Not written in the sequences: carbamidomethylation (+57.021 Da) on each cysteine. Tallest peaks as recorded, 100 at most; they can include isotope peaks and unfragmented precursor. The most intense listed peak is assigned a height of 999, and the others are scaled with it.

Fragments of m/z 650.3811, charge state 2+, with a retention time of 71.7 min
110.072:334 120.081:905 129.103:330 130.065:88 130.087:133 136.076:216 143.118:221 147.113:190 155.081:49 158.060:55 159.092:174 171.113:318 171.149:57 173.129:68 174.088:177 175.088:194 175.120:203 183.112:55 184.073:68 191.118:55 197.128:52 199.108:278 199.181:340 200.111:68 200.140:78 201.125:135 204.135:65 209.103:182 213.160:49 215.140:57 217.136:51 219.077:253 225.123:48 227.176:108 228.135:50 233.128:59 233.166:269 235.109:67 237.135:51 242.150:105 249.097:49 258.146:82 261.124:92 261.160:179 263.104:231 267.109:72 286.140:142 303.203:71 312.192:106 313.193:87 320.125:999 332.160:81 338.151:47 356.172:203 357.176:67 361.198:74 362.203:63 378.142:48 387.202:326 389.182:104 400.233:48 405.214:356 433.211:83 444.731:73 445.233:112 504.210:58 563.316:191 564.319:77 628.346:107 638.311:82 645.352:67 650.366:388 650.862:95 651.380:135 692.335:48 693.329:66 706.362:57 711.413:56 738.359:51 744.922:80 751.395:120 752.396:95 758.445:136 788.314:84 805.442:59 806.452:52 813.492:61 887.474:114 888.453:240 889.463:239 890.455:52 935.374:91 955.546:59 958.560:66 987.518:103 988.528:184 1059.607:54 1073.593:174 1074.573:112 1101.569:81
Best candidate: LLDSLIQELQK
Probability correct: 90%
Modified residues: none; Cleavages seen: 4 of 10; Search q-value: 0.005; From protein: Signal transducer and activator of transcription 5A isoform X1 (stat5a, A0AC58IGS6); Protein positions: 60-70; Taxon: Danio rerio; Observed mass: 1298.748 Da
Labelled peaks:
y1-H2O: 129.103
y1-NH3: 130.087
y1: 147.113
a2: 199.181
b2: 227.176
y2-NH3: 258.146
y6: 758.445
y8: 958.560
y9: 1073.593

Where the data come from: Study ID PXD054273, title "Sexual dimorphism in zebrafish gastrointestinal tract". The origin of the sample is Danio rerio. The sample: material: gastrointestinal tract. For digestion, trypsin was used. Tandem mass spectra were obtained on Q Exactive HF by means of HCD fragmentation.